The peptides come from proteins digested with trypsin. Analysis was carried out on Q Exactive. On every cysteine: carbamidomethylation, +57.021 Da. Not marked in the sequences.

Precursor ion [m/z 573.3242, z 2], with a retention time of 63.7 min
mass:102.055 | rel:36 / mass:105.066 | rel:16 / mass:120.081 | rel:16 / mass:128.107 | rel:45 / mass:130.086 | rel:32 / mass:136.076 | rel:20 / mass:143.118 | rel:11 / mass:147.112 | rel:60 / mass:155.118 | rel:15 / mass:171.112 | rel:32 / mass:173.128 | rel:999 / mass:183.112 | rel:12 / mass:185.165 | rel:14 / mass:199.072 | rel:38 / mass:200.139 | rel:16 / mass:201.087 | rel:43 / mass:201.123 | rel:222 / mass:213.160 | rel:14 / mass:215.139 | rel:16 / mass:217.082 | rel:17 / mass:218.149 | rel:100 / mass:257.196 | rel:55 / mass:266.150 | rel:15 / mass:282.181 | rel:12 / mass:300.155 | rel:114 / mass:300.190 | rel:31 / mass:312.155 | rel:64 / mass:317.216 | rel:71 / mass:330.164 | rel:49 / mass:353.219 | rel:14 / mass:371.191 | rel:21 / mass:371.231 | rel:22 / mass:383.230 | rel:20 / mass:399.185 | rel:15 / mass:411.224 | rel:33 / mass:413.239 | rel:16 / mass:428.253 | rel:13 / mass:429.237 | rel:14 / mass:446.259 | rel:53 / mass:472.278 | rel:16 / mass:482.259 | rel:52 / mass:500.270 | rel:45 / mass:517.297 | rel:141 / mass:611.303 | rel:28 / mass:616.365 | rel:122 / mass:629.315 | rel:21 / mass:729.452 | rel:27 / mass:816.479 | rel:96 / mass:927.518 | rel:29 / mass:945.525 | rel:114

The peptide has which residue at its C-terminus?
Lysine (K)

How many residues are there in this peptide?
It has 11 residues.

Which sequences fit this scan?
{"SIESLVAEVAK": 0.99}

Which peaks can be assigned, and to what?
Imm-E 102.055; y1-17 130.086; int VA-28 143.118; y1 147.112; int VA 171.112; a2 173.128; b2-18 183.112; int LV-28 185.165; int ES-18 199.072; y2-18 200.139; int AE 201.087; b2 201.123; int LV 213.160; int ES 217.082; y2 218.149; int VAE 300.155; y3-17 300.190; b3-18 312.155; y3 317.216; b3 330.164; int AEVA 371.191; b4-18 399.185; int LVAE 413.239; y4-18 428.253; y4-17 429.237; y4 446.259; y5-17 500.270; y5 517.297; y6 616.365; y7 729.452; y8 816.479; y9-18 927.518; y9 945.525

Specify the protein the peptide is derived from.
Methyl-accepting chemotaxis protein (HMPREF9195_00046, A0AA87NS63, Treponema medium), residues 666 to 676.

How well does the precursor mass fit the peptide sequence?
m/z (calc) = 573.3243; error = -0.1 ppm.